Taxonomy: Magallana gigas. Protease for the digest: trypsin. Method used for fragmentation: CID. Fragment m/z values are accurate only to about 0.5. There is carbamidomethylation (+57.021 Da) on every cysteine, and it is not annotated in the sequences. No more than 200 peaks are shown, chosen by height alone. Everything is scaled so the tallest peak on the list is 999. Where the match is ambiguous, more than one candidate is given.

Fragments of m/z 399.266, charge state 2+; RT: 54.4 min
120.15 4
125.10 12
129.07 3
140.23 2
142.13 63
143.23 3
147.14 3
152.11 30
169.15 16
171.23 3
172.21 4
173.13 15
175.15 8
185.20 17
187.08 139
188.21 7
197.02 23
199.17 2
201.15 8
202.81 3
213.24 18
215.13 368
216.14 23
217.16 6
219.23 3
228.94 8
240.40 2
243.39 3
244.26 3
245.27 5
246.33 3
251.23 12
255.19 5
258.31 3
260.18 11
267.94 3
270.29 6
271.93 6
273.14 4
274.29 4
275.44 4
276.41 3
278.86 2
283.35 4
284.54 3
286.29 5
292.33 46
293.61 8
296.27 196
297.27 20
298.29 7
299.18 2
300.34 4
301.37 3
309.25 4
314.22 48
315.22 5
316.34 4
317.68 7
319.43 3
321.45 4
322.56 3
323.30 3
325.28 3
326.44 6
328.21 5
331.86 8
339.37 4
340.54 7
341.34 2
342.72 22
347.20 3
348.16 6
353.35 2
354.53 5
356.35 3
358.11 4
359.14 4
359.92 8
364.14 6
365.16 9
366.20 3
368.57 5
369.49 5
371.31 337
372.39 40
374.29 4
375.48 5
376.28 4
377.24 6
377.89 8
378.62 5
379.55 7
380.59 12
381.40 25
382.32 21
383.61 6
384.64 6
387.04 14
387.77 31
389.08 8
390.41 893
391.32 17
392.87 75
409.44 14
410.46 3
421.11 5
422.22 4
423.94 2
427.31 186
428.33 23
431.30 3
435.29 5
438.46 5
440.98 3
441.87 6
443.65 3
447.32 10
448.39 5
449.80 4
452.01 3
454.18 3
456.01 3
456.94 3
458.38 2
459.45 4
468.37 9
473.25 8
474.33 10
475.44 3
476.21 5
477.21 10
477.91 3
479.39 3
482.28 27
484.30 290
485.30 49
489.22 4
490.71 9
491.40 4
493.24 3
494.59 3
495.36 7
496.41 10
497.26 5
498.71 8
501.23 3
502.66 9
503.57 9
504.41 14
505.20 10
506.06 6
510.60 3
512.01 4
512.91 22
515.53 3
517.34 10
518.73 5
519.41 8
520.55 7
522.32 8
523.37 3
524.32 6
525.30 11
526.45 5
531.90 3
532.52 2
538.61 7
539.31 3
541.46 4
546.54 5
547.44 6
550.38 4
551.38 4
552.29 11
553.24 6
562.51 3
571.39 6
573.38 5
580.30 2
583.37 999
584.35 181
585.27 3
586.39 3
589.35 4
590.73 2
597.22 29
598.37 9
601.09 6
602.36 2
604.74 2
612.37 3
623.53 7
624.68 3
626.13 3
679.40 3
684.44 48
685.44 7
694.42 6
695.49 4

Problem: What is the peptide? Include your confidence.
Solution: LTVIPVR 0.98

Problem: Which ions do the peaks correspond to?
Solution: 187.08 is a2, 197.02 is b2-H2O, 215.13 is b2, 292.33 is y5²⁺, 296.27 is b3-H2O, 314.22 is b3, 342.72 is y6²⁺, 371.31 is y3, 372.39 is y3 13C, 390.41 is p-H2O²⁺, 427.31 is b4, 428.33 is b4 13C, 484.30 is y4, 485.30 is y4 13C, 583.37 is y5, 584.35 is y5 13C, 684.44 is y6, 685.44 is y6 13C

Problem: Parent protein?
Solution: Small ribosomal subunit protein uS5 (A0A8W8HYK1), residues 198 to 204; the same sequence is also encoded elsewhere (other genes: 1).

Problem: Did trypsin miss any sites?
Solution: No.